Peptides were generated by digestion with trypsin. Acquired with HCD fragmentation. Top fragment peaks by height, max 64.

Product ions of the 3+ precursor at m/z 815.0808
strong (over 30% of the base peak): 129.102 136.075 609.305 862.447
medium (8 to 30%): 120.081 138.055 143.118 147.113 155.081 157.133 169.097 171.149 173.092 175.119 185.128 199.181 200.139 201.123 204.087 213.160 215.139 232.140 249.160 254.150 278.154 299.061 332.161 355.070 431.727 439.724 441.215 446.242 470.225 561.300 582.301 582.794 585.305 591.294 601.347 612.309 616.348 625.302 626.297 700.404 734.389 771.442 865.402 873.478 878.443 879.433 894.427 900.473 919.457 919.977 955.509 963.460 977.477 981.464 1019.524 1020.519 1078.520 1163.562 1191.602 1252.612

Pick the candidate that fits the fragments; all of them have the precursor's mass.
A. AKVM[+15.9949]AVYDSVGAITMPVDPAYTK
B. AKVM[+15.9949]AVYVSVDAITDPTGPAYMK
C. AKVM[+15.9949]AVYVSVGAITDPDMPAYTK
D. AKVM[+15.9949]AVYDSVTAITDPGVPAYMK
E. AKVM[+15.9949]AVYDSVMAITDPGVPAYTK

D, sequence AKVM[+15.9949]AVYDSVTAITDPGVPAYMK. Matched b and y ion counts: 6 for A, 7 for B, 6 for C, 16 for D and 6 for E.

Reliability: 99%
Matched peaks:
  129.102 y(1)-H2O+
  136.075 imm(Y)
  147.113 y(1)+
  155.081 internal PG
  157.133 internal AI-CO
  169.097 internal PA
  173.092 internal TA
  185.128 internal AI
  200.139 b(2)+
  201.123 internal VT
  215.139 internal IT
  254.150 internal PGV
  278.154 y(2)+
  332.161 internal PAY
  431.727 y(8)++
  441.215 y(3)+
  446.242 b(4)+
  585.305 internal PGVPAY
  591.294 b(11)++
  609.305 y(5)+
  616.348 b(6)+
  862.447 y(8)+
  894.427 b(8)+
  963.460 b(9)-H2O+
  977.477 y(9)+
  981.464 b(9)+
  1078.520 y(10)+
  1163.562 b(11)-H2O+
  1191.602 y(11)+
  1252.612 b(12)+